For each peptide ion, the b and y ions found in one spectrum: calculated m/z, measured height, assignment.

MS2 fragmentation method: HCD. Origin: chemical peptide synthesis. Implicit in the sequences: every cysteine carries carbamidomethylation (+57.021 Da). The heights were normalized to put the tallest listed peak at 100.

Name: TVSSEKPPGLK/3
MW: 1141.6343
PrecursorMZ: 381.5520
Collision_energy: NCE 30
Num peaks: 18
147.11 24 y1
159.11 3 y3²⁺
201.12 22 b2
256.17 5 y5²⁺
260.20 4 y2
317.22 6 y3
320.21 3 y6²⁺
384.73 2 y7²⁺
413.72 1 b8²⁺
414.27 24 y4
428.25 16 y8²⁺
471.77 46 y9²⁺
511.32 100 y5
521.30 4 y10²⁺
639.42 19 y6
768.46 14 y7
855.49 5 y8
942.53 2 y9

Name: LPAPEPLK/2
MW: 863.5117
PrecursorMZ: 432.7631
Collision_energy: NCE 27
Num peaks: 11
147.11 15 y1
211.14 11 b2
282.18 5 b3
292.18 4 y5²⁺
357.25 10 y3
376.22 100 y7²⁺
583.34 35 y5
605.33 4 b6
654.38 23 y6
718.41 4 b7
751.43 22 y7

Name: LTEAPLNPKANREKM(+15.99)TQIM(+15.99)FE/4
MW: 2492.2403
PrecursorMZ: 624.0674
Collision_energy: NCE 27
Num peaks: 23
148.06 64 y1
215.14 73 b2
295.13 68 y2
344.18 7 b3
415.22 6 b4
442.16 17 y3
512.27 2 b5
604.32 9 b16³⁺
647.01 8 b17³⁺
693.68 100 y17³⁺
717.36 61 y18³⁺
733.71 14 b19³⁺
760.38 69 y19³⁺
765.36 5 y12²⁺
794.06 58 y20³⁺
829.41 6 y13²⁺
855.45 6 b15²⁺
877.93 23 y14²⁺
934.95 10 y15²⁺
970.01 10 b17²⁺
991.50 6 y16²⁺
1040.02 29 y17²⁺
1075.54 14 y18²⁺

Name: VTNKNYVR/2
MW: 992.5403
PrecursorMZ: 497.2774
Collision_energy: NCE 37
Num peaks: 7
175.12 84 y1
437.25 27 y3
447.74 20 y7²⁺
551.29 100 y4
679.39 32 y5
793.43 85 y6
894.48 30 y7

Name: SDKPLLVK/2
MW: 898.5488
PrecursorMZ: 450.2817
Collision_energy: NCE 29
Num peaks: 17
147.11 95 y1
203.07 9 b2
246.18 26 y2
285.20 2 y5²⁺
327.69 1 b6²⁺
331.16 6 b3
349.25 37 y6²⁺
359.27 13 y3
406.77 7 y7²⁺
428.21 10 b4
472.35 6 y4
541.30 10 b5
569.40 100 y5
654.38 35 b6
697.50 18 y6
753.45 17 b7
812.52 4 y7